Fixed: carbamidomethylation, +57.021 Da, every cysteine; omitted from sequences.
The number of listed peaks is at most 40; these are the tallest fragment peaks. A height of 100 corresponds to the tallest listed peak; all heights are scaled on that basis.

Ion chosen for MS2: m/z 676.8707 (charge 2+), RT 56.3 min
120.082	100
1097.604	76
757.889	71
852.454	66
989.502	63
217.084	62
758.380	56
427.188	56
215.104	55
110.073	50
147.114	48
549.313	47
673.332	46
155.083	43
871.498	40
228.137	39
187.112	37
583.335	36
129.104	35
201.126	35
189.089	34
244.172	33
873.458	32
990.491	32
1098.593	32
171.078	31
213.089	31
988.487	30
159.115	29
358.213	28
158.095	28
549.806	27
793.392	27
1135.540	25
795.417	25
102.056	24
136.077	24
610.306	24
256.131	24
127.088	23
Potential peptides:
1. GPTPEAELQALAR (confidence 0.35)
Peak annotations: 102.06 -> immonium E | 127.09 -> a2 | 155.08 -> b2 | 158.10 -> y1-NH3 | 228.14 -> a3 | 256.13 -> b3 | 871.50 -> y8 | 1097.60 -> y10

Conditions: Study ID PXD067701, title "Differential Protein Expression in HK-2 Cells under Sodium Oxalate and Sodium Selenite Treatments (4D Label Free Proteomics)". The analysed material came from Homo sapiens. Sample conditions: strain: HK-2; material: cells. Proteins were proteolysed with trypsin. For these measurements the instrument was Q Exactive and fragmentation was done by HCD.